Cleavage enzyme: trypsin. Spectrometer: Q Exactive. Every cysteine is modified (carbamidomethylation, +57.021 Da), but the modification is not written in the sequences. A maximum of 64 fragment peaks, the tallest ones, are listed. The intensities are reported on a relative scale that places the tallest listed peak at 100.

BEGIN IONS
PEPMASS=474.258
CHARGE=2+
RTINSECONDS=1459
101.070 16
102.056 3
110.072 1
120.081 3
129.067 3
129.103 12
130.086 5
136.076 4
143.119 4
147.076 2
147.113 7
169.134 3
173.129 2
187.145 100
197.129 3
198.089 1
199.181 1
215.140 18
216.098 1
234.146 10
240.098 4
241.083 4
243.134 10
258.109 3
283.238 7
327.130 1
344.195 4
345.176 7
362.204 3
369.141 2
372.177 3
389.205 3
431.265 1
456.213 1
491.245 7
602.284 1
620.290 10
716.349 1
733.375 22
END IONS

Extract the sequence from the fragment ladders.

Precursor m/z 474.258 at 2+ works out to 946.501 Da neutral mass.

From the C-terminus, the y series, with water plus one proton (19.018) as its origin:
y1 147.113: +128.095 = K
y2 234.146: +87.033 = S
y3 362.204: +128.058 = Q
y4 491.245: +129.041 = E
y5 620.290: +129.045 = E
y6 733.375: +113.085 = L/I
From the last y ion to the whole peptide (MH+): 214.13 = possibly L/I + T (order not shown)

That gives (214.13 Da)LEEQSK; these steps do not settle the rest. I and L are not distinguished.

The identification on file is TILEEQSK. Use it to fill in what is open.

214.13 = TI (calculated 214.132)
Total: 946.497 Da calculated, 946.501 Da from the precursor.

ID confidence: secure
Matched peaks: y1 (147.11), y2 (234.15), y3 (362.20), y4 (491.25), y5 (620.29), y6 (733.38), b2 (215.14), y1-H2O (129.10), y1-NH3 (130.09), y3-H2O (344.20), y3-NH3 (345.18), y5-H2O (602.28), y6-NH3 (716.35), b2-H2O (197.13), a2 (187.15), int. QS-H2O (198.09), int. QS (216.10), int. EQ-H2O (240.10), int. LE (243.13), int. EQ (258.11), int. LEE (372.18), Q immonium (101.07), E immonium (102.06)